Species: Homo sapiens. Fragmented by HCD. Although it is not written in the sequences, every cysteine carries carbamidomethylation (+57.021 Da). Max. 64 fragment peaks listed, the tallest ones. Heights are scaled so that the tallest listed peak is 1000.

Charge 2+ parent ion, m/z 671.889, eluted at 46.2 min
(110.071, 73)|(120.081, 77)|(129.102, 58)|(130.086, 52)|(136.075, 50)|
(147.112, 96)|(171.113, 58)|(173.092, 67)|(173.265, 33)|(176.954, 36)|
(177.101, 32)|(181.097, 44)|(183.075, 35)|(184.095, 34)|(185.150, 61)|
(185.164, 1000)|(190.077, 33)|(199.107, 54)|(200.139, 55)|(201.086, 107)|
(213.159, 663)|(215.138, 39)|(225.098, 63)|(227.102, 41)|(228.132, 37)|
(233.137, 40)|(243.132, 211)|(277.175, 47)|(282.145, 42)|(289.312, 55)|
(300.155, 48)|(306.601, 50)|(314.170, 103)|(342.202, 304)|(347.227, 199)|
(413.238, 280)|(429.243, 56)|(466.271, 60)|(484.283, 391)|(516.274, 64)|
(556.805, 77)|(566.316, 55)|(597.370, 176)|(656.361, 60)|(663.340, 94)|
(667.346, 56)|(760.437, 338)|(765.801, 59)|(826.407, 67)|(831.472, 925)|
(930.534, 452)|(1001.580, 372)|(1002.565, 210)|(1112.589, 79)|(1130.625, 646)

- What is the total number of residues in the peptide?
  It contains 12 residues.

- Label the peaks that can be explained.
  imm(H) = 110.071; y1-H2O = 129.102; y1-NH3 = 130.086; imm(Y) = 136.075; y1 = 147.112; internal AV = 171.113; internal EA-CO = 173.092; internal EA-H2O = 183.075; a2 = 185.164; internal EA = 201.086; b2 = 213.159; internal LE-CO = 215.138; internal HS = 225.098; internal LE = 243.132; internal EAV-H2O = 282.145; internal EAV = 300.155; internal LEA = 314.170; b3 = 342.202; y3 = 347.227; b4 = 413.238; y4-H2O = 466.271; y4 = 484.283; y10-H2O++ = 556.805; y5 = 597.370; y6 = 760.437; y7 = 831.472; y8 = 930.534; y9 = 1001.580; y10-H2O = 1112.589; y10 = 1130.625

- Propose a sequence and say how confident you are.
  VLEAVAYLHSLK (prob. 0.99)

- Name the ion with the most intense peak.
  m/z 185.164 is identified as a2, representing the first 2 residues (VL), charge 1+, minus CO.